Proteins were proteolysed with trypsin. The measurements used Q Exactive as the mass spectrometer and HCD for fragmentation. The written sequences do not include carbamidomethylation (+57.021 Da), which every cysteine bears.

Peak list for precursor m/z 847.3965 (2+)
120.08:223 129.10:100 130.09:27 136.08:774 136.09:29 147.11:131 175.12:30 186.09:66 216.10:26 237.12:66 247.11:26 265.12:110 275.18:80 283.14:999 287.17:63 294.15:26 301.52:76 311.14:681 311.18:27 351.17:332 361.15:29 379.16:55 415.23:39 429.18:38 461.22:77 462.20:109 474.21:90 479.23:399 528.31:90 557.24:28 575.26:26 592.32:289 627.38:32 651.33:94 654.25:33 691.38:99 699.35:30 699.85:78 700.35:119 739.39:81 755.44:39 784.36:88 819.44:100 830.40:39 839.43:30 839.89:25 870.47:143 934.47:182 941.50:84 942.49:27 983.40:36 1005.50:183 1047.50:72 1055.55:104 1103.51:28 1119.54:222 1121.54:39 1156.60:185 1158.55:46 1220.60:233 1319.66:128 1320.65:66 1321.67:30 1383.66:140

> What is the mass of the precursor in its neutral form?
Neutral mass: 1692.778 Da; formula: (m/z − 1.00728) × 2.

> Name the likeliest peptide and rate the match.
YFYTNADQVIQGM[Oxidation]K, confident, 99%

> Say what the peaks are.
- Imm-F, 120.08
- y1-H2O, 129.10
- y1-NH3, 130.09
- Imm-Y, 136.08
- y1, 147.11
- internal NA, 186.09
- internal TN, 216.10
- internal YT-CO, 237.12
- internal YT-H2O, 247.11
- internal YT, 265.12
- a2, 283.14
- y3-CH4SO, 287.17
- y2, 294.15
- b2, 311.14
- y3, 351.17
- y4-CH4SO, 415.23
- y4-H2O, 461.22
- y4-NH3, 462.20
- b3, 474.21
- y4, 479.23
- y5-CH4SO, 528.31
- b4-H2O, 557.24
- b4, 575.26
- y5, 592.32
- y6-CH4SO, 627.38
- y6, 691.38
- y7-CH4SO, 755.44
- y7, 819.44
- y8-CH4SO, 870.47
- y8, 934.47
- y9-CH4SO, 941.50
- y9, 1005.50
- y10-CH4SO, 1055.55
- y10, 1119.54
- y11-CH4SO, 1156.60
- y11, 1220.60
- y12-CH4SO, 1319.66
- y12, 1383.66

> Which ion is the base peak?
For m/z 283.14, the assignment is a2: the first 2 residues (YF), charge 1+, minus CO.